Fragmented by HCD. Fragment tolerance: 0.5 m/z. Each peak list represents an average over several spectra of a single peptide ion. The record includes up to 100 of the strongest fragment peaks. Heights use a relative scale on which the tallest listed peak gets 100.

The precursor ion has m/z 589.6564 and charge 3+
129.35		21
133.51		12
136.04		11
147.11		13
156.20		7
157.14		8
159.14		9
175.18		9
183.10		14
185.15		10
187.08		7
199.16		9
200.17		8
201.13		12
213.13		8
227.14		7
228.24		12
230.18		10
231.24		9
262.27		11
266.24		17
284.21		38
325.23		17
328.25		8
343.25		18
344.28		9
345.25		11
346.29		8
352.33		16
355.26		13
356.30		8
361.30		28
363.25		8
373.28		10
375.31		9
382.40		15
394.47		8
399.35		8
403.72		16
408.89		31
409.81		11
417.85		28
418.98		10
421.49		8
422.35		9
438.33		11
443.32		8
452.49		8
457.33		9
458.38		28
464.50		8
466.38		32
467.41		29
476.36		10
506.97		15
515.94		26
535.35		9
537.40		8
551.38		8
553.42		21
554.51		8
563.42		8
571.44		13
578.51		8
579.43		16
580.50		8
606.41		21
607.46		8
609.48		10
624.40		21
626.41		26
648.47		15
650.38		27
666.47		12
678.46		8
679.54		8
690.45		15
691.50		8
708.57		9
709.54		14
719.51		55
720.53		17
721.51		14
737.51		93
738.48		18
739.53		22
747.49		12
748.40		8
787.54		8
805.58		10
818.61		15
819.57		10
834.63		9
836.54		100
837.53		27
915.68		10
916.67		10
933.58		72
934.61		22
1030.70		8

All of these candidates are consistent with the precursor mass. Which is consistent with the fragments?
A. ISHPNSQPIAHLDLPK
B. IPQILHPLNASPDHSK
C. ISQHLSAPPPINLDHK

C

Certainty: 99%
Annotation:
147.11 → y1
284.21 → y2
399.35 → y3
626.41 → y5
739.53 → y6
836.54 → y7
933.58 → y8
1030.70 → y9
515.94 → y9(2+)
201.13 → b2
579.43 → b5
666.47 → b6
737.51 → b7
417.85 → b8(2+)
571.44 → b11(2+)
266.24 → y2-18
648.47 → b6-18
408.89 → b8-18(2+)
438.33 → a4
466.38 → b9(2+) or b4
719.51 → b7-18 or y13(2+)
580.50 → b5 isotope
738.48 → b7 isotope
837.53 → y7 isotope
934.61 → y8 isotope